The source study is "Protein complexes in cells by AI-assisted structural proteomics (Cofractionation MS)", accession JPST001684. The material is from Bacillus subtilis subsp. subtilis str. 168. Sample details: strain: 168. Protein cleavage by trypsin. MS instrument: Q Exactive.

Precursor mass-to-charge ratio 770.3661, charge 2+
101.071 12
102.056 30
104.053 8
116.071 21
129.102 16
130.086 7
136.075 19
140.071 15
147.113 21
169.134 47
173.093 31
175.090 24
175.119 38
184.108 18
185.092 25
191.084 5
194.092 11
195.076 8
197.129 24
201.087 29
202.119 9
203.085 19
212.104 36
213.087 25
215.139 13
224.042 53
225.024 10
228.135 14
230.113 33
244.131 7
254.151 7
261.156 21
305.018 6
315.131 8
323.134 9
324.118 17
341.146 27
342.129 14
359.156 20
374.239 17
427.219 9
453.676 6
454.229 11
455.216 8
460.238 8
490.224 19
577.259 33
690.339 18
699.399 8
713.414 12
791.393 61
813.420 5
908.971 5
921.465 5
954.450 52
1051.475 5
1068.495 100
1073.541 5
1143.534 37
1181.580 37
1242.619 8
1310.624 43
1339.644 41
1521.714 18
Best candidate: QTEINYTLSAEDR, confident
Modified residues: none
Calculated mass: 1538.7213 Da
Observed mass: 1538.718 Da
Peaks accounted for: 175.119 (y1+), 490.224 (y4+), 577.259 (y5+), 690.339 (y6+), 791.393 (y7+), 954.450 (y8+), 1068.495 (y9+), 1181.580 (y10+), 1310.624 (y11+), 230.113 (b2+), 359.156 (b3+), 1051.475 (y9-NH3+), 212.104 (b2-H2O+), 213.087 (b2-NH3+), 341.146 (b3-H2O+), 342.129 (b3-NH3+), 454.229 (b4-H2O+), 455.216 (b4-NH3+), 101.071 (a1+), 202.119 (a2+), 173.093 (internal AE-CO), 197.129 (internal TL-H2O), 201.087 (internal AE), 215.139 (internal TL), 228.135 (internal IN), 102.056 (immonium E), 136.075 (immonium Y)